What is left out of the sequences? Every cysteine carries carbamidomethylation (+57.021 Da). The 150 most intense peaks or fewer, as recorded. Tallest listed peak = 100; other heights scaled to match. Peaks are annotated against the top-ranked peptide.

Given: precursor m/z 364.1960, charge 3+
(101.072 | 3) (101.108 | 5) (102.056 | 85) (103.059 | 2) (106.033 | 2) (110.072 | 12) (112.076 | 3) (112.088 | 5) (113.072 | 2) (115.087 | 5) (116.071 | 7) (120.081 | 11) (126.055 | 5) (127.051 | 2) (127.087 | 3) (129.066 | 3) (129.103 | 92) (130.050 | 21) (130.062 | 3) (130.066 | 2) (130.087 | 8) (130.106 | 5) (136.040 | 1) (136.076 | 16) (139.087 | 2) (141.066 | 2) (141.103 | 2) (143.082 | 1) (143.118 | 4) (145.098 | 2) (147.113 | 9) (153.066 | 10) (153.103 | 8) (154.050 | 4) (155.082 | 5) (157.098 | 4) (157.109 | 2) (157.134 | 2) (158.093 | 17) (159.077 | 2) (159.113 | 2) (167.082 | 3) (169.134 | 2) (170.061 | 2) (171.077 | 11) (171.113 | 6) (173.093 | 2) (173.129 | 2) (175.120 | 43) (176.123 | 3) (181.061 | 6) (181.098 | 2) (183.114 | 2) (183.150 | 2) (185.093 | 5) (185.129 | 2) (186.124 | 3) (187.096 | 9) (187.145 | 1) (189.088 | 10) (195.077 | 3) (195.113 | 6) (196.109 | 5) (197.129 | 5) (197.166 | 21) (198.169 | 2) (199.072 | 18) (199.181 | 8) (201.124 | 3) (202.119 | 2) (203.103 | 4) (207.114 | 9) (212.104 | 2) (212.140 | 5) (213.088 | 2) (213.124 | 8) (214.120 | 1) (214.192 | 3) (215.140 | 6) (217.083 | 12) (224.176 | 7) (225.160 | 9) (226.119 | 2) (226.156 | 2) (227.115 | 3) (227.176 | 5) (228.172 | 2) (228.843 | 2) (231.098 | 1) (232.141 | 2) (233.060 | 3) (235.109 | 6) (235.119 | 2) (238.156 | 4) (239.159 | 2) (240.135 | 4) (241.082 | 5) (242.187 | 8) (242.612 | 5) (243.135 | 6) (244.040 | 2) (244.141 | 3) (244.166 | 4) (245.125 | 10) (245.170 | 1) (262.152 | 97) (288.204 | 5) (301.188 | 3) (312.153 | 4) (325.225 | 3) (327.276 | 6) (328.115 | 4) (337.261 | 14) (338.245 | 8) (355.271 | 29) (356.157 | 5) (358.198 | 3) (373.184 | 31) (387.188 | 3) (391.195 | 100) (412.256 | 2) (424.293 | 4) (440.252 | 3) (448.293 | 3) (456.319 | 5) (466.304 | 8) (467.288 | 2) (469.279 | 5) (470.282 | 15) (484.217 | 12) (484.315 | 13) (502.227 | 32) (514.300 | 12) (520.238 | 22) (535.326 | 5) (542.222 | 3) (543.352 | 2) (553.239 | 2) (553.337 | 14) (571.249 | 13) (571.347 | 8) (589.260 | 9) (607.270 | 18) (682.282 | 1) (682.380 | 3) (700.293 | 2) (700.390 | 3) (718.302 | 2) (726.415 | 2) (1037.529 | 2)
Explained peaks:
175.120: y_1 +R
262.152: y_2 +S
391.195: y_3 +E
520.238: y_4 +E
607.270: y_5 +S
242.187: b_2 +KL
355.271: b_3 +L
484.315: b_4 +E
571.347: b_5 +S
700.390: b_6 +E
157.109: y_1-H2O
158.093: y_1-NH3
244.141: y_2-H2O
245.125: y_2-NH3
373.184: y_3-H2O
187.096: y_3-H2O 2+
502.227: y_4-H2O
589.260: y_5-H2O
718.302: y_6-H2O
224.176: b_2-H2O
225.160: b_2-NH3
337.261: b_3-H2O
338.245: b_3-NH3
169.134: b_3-H2O 2+
466.304: b_4-H2O
467.288: b_4-NH3
553.337: b_5-H2O
682.380: b_6-H2O
101.108: a_1
214.192: a_2
327.276: a_3
456.319: a_4
543.352: a_5
358.198: precursor-H2O 3+
189.088: int ES-CO
199.072: int ES-H2O
199.181: int LL-CO
215.140: int LE-CO
217.083: int ES
227.176: int LL
243.135: int LE
102.056: Imm-E
112.088: Imm-R-NH3
103.059: Imm-E isotope
176.123: y_1 isotope
Putative peptide: KLLESEESR - 0.99
Mods: none
Monoisotopic mass: 1089.5666 Da
Precursor mass error: -0.4 ppm
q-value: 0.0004
Order taken from the database: K1-L2

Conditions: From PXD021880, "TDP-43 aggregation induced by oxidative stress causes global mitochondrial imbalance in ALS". The material is from Mus musculus. Digestion protease: trypsin. Instrument used: Q Exactive HF. Peaks come from MaxQuant's processed lists, in which most multiply charged fragments are given as 1+.